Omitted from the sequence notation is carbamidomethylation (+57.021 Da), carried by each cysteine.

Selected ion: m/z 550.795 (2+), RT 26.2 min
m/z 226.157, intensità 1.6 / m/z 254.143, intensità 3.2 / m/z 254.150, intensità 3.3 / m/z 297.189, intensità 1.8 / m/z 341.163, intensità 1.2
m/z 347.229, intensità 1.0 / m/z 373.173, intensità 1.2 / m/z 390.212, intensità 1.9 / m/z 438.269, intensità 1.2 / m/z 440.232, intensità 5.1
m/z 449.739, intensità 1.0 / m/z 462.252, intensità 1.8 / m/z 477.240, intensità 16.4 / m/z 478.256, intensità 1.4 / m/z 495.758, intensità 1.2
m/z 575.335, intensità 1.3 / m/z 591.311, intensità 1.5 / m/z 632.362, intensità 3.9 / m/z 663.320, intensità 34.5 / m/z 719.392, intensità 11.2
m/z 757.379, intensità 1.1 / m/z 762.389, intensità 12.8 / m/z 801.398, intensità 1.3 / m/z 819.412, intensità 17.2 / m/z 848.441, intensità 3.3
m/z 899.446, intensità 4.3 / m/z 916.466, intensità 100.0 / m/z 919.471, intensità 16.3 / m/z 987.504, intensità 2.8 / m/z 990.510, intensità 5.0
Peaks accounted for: [(254.150, "int(PGV)"), (390.212, "y3+"), (438.269, "b5+"), (440.232, "int(PGVW)"), (477.240, "y4+"), (663.320, "y5+"), (762.389, "y6+"), (801.398, "y7-H2O+"), (819.412, "y7+"), (899.446, "y8-NH3+"), (916.466, "y8+"), (987.504, "y9+")]
Peptide candidates:
- LAPGVWSSQR (confidence 99%)
Elemental formula: C49H77N15O14; Theoretical neutral mass: 1099.5774 Da; Bonds covered: 7 of 9; Protein match: Cupin type-2 domain-containing protein (CCNA_00276, A0A0H3C6E8); Taxon: Caulobacter vibrioides

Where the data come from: Sample species: Caulobacter vibrioides NA1000. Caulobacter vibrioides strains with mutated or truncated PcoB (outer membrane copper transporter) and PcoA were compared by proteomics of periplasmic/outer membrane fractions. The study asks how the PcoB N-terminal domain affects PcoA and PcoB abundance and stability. Experimental condition: strain: NA1000; medium: PYE. Digestion enzyme: trypsin. Spectra were acquired on timsTOF Pro.